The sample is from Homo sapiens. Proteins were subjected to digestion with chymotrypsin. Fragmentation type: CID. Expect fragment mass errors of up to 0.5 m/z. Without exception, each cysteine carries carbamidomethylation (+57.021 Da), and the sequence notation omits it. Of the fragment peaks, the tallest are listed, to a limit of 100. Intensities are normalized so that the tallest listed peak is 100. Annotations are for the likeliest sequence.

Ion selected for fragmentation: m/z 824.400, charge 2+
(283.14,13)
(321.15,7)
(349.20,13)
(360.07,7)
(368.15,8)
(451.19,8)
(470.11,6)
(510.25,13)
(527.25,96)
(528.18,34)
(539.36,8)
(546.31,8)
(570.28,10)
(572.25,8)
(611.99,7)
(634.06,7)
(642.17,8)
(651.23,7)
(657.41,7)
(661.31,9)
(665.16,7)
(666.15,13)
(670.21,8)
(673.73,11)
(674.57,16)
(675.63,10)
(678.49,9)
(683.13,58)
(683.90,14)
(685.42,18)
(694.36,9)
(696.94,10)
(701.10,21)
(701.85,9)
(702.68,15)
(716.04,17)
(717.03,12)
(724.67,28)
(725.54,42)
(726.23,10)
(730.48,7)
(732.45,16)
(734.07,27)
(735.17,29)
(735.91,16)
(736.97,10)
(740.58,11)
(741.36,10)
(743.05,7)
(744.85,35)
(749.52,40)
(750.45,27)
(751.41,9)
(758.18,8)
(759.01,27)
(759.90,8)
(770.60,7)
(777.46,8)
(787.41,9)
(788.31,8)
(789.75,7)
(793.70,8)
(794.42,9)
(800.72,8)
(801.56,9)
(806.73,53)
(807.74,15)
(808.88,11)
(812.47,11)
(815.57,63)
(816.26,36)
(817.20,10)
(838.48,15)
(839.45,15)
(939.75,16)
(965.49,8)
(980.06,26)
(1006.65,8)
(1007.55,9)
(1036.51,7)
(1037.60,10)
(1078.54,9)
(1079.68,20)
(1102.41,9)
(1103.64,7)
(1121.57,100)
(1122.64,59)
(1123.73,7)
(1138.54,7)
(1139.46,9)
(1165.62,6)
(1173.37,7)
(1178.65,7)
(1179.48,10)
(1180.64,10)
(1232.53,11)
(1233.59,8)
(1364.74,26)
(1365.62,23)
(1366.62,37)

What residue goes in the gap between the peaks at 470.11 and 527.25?
Measured gap 57.14 versus residue mass 57.02: a match to glycine (G).

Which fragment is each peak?
y4 470.11
y5 527.25
y6 642.17
y11 1138.54
y13 1364.74
y13(2+) 683.13
y14(2+) 732.45
b5 510.25
b10 1006.65
b11 1121.57
b12 1178.65
y9-17 965.49
a6 539.36
prec-18(2+) 815.57
prec-17(2+) 816.26
y5 iso1 528.18
b11 iso1 1122.64
y13 iso1 1365.62

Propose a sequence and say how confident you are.
SPVPEGVRLADGPGHC [very strong]

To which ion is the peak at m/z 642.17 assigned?
m/z 642.17 corresponds to y6, i.e. the last 6 residues (DGPGHC), charge 1+.

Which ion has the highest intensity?
Peak at m/z 1121.57, assigned b11: the first 11 residues (SPVPEGVRLAD), charge 1+.

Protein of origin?
CD5 antigen-like (CD5L, O43866), residues 132 to 147.

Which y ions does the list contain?
y4, y5, y6, y11, y13 and y14.